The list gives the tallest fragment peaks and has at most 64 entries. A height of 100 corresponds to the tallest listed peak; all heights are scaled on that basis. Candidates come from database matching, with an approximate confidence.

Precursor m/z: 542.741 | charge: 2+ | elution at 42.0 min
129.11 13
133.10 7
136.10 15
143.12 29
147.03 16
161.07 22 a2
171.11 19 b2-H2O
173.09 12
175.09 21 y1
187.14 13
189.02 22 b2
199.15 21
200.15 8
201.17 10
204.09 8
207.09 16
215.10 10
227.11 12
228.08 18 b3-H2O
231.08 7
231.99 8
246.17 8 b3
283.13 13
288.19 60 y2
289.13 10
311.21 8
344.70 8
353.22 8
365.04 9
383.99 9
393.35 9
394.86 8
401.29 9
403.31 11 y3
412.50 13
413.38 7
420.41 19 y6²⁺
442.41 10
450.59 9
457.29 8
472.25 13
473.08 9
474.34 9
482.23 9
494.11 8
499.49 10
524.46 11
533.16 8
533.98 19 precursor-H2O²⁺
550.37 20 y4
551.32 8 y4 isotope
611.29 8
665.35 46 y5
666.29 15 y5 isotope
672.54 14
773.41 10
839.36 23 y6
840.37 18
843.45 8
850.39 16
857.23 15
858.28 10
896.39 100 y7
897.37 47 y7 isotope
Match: STGC(+71.04)DFDLR (confidence 75%)
Observed mass: 1083.467 Da

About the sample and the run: enzyme=trypsin. Instrument = Orbitrap Fusion; fragmentation = HCD. Fragment masses are of low resolution, good to about 0.5 m/z.